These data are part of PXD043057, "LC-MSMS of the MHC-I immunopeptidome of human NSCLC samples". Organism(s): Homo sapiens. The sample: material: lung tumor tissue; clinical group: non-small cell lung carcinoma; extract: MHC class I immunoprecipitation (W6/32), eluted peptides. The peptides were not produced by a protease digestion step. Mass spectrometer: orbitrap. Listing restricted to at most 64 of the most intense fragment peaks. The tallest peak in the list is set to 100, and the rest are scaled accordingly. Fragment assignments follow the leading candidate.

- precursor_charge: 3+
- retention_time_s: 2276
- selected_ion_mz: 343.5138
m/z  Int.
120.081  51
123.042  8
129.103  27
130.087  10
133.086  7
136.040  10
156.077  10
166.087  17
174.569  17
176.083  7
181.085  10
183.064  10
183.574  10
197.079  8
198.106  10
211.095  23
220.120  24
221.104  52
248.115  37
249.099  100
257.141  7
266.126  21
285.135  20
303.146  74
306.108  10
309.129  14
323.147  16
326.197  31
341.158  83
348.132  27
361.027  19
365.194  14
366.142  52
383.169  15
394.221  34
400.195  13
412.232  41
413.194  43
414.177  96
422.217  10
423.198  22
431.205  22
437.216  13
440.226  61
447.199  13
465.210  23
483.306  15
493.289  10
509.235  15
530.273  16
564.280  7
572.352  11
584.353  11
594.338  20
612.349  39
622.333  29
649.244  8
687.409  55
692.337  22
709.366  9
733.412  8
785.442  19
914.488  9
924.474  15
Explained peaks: 120.081 is imm. F, 166.087 is y(1), 285.135 is y(2)-H2O, 303.146 is y(2), 365.194 is int. VQH, 383.169 is b(3)-NH3, 400.195 is b(3), 413.194 is y(3)-H2O, 414.177 is y(3)-NH3, 431.205 is y(3), 483.306 is int. RVVQ, 530.273 is y(4), 709.366 is b(6)-NH3, 785.442 is y(6), 914.488 is y(7)
Best candidate: NERVVQHF, near certain
Modified residues: none
Error: -0.3 ppm
Backbone bonds with an ion: 7 of 7
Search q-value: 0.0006
Source protein: Inositol 1,4,5-trisphosphate-gated calcium channel ITPR1 (ITPR1, Q14643)